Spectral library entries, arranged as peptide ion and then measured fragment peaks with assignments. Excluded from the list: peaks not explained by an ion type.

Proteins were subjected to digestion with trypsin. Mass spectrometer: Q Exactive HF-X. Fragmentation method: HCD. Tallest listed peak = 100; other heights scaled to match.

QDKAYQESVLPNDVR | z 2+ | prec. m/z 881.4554
<pre>
175.122[11%] y1,
226.086[3%] b2-H2O,
244.096[5%] b2,
258.112[4%] internal QE,
274.191[71%] y2,
354.181[9%] b3-H2O,
355.167[4%] b3-NH3,
372.196[6%] b3,
425.219[9%] b4-H2O,
426.204[13%] b4-NH3,
443.231[15%] b4,
583.296[3%] y5-NH3,
588.287[4%] b5-H2O,
589.270[7%] b5-NH3,
600.318[68%] y5,
606.296[10%] b5,
713.405[29%] y6,
717.329[5%] b6-NH3,
734.358[4%] b6,
759.909[15%] y13^2,
812.471[10%] y7,
817.427[3%] y14^2,
846.382[5%] b7-NH3,
872.448[65%] p-H2O^2,
872.944[100%] p-NH3^2,
899.507[24%] y8,
1028.552[22%] y9,
1031.493[4%] b9-H2O,
1032.487[4%] b9-NH3,
1049.504[6%] b9,
1139.584[5%] y10-NH3,
1145.570[10%] b10-NH3,
1156.613[22%] y10,
1162.585[10%] b10,
1319.677[27%] y11,
1390.715[17%] y12,
1470.701[4%] b13-H2O,
1471.691[8%] b13-NH3,
1488.726[6%] b13
</pre>
Conf.: very high

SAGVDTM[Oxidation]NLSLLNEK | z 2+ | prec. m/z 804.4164
<pre>
104.055[23%] imm. M,
129.104[61%] y1-H2O,
131.083[19%] a2,
147.115[40%] y1,
159.078[30%] b2,
216.101[100%] b3,
258.150[15%] y2-H2O,
272.127[15%] internal GVD,
276.160[16%] y2,
287.175[64%] a4,
315.170[24%] b4,
373.176[15%] y3-NH3,
390.205[56%] y3,
503.287[48%] y4,
616.374[24%] y5,
703.410[57%] y6,
816.494[20%] y7,
930.536[28%] y8,
1077.566[29%] y9,
1114.620[17%] y10-CH4SO,
1178.611[26%] y10,
1229.648[27%] y11-CH4SO,
1293.648[56%] y11
</pre>
Conf.: very high